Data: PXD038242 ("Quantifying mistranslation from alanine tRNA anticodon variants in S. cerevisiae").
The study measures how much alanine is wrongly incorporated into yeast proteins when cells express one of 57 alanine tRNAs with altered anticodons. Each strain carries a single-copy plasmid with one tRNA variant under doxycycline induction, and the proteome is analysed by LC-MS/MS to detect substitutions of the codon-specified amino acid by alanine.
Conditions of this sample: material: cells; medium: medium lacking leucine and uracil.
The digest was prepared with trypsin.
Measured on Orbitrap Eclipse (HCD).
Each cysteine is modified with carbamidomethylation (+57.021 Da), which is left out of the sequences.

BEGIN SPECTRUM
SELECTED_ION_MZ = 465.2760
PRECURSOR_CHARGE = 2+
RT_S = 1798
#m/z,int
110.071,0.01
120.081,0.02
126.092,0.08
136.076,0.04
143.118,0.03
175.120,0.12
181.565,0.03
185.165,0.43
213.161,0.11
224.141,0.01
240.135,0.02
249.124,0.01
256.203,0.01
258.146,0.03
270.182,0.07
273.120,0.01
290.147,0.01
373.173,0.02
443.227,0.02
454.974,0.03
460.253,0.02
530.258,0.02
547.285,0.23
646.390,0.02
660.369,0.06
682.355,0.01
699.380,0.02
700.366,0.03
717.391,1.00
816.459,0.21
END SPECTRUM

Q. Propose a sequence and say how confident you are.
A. IVGISK(+42.01)DR [near certain, 99%]

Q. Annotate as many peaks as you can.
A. imm K(ac)-NH3 = 126.09, imm K(ac) = 143.12, y1 = 175.12, a2 = 185.17, b2 = 213.16, int SK(+42.01)-H2O = 240.14, int SK(+42.01) = 258.15, b3 = 270.18, y2-NH3 = 273.12, y2 = 290.15, int SK(+42.01)D = 373.17, y3-NH3 = 443.23, y3 = 460.25, y4-NH3 = 530.26, y4 = 547.29, y5 = 660.37, y6-H2O = 699.38, y6-NH3 = 700.37, y6 = 717.39, y7 = 816.46

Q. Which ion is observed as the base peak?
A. m/z 717.391 is identified as y6, representing the last 6 residues (GISKDR), charge 1+.

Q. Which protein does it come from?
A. Glycine dehydrogenase (decarboxylating), mitochondrial (GCV2, P49095), residues 366 to 373.

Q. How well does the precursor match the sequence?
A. Theoretical m/z = 465.2744, thus error = +3.5 ppm.